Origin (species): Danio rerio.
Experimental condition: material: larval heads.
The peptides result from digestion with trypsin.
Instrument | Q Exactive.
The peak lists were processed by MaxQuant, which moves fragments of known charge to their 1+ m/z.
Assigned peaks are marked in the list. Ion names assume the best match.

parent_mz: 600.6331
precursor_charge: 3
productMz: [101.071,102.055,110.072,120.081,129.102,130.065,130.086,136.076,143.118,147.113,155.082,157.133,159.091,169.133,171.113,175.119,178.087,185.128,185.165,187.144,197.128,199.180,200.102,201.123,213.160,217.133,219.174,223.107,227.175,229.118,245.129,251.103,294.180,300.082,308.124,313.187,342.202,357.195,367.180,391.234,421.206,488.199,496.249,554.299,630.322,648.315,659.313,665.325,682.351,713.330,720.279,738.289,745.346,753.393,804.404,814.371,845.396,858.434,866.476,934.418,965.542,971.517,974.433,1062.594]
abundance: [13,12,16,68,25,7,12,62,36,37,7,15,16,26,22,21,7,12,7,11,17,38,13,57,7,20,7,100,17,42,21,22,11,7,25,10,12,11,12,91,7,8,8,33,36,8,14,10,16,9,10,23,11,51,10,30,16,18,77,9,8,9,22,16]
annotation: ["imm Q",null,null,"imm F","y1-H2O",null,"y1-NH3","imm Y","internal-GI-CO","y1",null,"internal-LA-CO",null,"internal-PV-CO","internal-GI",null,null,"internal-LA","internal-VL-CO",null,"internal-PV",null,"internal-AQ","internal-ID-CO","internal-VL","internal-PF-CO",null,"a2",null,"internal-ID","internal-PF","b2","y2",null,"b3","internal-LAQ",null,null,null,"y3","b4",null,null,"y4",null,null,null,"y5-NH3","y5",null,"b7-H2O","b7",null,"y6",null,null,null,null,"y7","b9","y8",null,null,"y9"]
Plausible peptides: {"SYGIDSDPVLAQYPFK": 0.99}
Molecular formula: C84H122N18O26
Theoretical neutral mass: 1798.8778 Da
Matched intensity: 72%
Backbone bonds with an ion: 12 of 15
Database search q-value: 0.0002
Protein match: Titin isoform X1 (ttn.2, A0AC58GHF7)
Position in protein: 22104-22119
Precursor neutral mass: 1798.877 Da